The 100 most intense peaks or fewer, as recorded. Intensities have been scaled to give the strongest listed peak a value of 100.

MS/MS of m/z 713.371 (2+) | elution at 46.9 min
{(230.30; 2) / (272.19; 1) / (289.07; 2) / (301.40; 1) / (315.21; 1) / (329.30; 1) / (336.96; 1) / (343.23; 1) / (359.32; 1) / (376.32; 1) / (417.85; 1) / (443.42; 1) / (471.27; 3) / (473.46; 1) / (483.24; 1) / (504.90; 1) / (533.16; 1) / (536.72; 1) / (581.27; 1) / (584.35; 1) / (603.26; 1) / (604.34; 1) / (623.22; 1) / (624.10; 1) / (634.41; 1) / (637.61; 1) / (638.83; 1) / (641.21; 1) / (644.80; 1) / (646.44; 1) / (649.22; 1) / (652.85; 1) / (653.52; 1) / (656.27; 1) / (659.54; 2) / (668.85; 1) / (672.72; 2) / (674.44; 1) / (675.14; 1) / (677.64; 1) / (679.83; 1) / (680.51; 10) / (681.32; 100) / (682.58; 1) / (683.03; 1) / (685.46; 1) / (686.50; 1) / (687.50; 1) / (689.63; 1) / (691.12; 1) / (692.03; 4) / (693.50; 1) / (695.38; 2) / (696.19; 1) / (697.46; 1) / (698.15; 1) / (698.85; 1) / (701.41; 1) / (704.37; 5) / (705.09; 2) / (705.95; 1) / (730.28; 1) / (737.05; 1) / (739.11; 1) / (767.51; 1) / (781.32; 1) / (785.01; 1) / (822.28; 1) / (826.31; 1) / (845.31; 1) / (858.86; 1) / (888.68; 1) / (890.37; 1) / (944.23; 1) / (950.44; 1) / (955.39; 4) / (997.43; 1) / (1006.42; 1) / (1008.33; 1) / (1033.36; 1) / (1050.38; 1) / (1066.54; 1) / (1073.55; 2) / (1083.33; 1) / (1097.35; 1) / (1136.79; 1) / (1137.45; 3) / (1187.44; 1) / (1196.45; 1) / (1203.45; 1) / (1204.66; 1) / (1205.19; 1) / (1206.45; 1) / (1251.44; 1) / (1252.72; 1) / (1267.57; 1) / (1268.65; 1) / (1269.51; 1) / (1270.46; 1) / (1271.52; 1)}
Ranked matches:
1) [TMT6plex]-VM[Oxidation]QLQYENR: 90%
Chemical formula: C58[13C]4H101N16[15N]O19S; Matched intensity: 4%; Backbone bonds with an ion: 1 of 8; Protein: Microtubule cross-linking factor 3 (Mtcl3, Q6NZL0); Protein positions: 717-725
Identified fragments: 704.37 parent-H2O++, 1137.45 b7+

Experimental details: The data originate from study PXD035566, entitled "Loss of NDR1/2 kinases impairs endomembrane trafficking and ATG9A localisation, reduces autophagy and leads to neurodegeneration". Source organism: Mus musculus. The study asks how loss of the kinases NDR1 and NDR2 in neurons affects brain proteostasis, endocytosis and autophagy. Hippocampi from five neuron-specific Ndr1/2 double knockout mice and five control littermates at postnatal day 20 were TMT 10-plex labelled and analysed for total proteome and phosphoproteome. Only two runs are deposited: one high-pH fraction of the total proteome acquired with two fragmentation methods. Conditions of this sample: strain: C57BL/6J background; material: hippocampus; time: postnatal day 20; extract: total proteome (phospho-enrichment flow-through), high-pH reversed-phase fraction; tmt mix: 5 control and 5 Ndr1/2 double knockout hippocampi; fraction: high-pH fraction 4. Enzymatic digestion was performed using trypsin. Note that the data were acquired on Orbitrap Eclipse with CID fragmentation. MS2 resolution: low (0.5 m/z tolerance).